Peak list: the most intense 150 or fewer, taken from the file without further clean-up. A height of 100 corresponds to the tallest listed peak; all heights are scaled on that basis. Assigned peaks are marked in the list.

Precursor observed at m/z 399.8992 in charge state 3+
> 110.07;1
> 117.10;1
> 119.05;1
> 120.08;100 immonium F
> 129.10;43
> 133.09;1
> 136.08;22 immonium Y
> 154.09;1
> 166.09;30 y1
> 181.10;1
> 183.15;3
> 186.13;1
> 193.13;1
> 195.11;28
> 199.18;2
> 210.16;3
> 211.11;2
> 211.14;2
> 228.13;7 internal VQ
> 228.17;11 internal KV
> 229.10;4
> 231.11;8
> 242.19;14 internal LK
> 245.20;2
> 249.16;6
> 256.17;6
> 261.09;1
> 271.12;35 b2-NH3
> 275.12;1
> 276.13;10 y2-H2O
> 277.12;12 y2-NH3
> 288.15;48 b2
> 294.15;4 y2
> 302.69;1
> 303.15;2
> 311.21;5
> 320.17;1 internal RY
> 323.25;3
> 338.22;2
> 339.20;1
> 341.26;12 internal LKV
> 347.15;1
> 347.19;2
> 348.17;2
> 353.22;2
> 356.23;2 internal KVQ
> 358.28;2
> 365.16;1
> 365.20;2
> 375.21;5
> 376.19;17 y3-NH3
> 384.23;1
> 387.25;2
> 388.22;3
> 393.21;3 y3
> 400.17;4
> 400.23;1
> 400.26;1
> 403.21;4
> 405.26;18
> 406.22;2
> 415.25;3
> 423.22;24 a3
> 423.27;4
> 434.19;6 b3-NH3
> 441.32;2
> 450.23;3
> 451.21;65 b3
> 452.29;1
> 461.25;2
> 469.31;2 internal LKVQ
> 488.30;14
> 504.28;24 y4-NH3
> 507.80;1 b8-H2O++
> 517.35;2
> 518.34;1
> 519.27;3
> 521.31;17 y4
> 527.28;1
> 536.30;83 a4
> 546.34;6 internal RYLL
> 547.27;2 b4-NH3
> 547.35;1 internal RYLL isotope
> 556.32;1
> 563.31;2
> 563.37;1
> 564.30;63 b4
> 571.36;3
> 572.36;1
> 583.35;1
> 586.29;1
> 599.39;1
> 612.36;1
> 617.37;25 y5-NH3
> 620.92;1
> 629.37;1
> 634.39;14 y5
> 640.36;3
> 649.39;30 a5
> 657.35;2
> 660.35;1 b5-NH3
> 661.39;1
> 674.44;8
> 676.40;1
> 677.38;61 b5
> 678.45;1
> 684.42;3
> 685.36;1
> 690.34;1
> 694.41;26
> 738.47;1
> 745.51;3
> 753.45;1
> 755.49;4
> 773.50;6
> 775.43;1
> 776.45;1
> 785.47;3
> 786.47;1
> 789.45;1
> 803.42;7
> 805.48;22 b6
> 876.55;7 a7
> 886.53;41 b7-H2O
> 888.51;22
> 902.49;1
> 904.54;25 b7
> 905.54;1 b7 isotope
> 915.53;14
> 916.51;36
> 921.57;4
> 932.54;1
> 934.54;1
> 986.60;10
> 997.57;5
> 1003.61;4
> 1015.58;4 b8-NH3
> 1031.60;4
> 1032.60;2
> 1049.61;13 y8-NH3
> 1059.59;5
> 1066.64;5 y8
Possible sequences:
#1 MRYLLKVQF (0.99)
Formula: C57H92N14O12S
Calculated monoisotopic mass: 1196.6740 Da
Precursor error: +1.5 ppm
Matched intensity: 68%
Backbone bonds with an ion: 8 of 8
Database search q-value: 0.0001
From protein: Poly [ADP-ribose] polymerase 2 (PARP2, Q9UGN5)
Species: Homo sapiens
Observed mass: 1196.676 Da
Residues the ladder does not order: none

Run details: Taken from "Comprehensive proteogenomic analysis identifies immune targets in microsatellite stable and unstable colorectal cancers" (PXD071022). Organism(s): Homo sapiens. Sample conditions: material: primary tumor tissue (colon); clinical group: colorectal adenocarcinoma; extract: HLA class I peptides (W6/32 immunoprecipitation). No protease was used to prepare these peptides. Instrument used: Orbitrap Ascend.